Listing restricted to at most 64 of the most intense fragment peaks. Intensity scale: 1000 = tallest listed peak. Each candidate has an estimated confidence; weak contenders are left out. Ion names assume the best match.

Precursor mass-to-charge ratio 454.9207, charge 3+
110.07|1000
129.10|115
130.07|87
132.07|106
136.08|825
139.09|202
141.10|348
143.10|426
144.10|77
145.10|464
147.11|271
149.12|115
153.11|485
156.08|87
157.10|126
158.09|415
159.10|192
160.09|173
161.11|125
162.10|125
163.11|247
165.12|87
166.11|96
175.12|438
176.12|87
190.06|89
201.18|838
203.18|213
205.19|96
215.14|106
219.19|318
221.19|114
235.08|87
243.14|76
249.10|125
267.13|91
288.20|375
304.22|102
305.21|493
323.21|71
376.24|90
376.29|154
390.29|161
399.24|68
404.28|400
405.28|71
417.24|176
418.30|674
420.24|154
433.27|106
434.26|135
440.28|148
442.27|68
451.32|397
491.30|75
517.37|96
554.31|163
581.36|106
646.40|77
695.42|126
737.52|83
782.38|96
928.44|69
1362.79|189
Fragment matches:
110.07  imm. H
136.08  imm. Y
175.12  y1
288.20  y2
390.29  a1
399.24  y3-H2O
417.24  y3
418.30  b1
554.31  y4
581.36  b2
695.42  b3
782.38  y6
928.44  y7-NH3
Call: [iTRAQ8plex]-LYNNHEIR
Match confidence: confident
Chemical formula: C53[13C]7H95N18[15N]O17
Calculated monoisotopic mass: 1361.7359 Da
Mass error: +3.2 ppm
Bond coverage: 7 of 7
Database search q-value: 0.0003
Protein match: Heterogeneous nuclear ribonucleoprotein Q (SYNCRIP, O60506)
Protein's organism: Homo sapiens
Neutral mass: 1361.740 Da

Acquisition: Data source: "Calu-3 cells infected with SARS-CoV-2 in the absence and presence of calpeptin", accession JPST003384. Sample organism: Homo sapiens. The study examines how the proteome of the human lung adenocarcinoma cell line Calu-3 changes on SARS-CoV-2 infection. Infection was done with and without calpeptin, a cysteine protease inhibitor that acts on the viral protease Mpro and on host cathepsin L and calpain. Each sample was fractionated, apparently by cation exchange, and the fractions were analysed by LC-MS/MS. Peptides were generated by digestion with trypsin. Instrument used: TripleTOF 5600.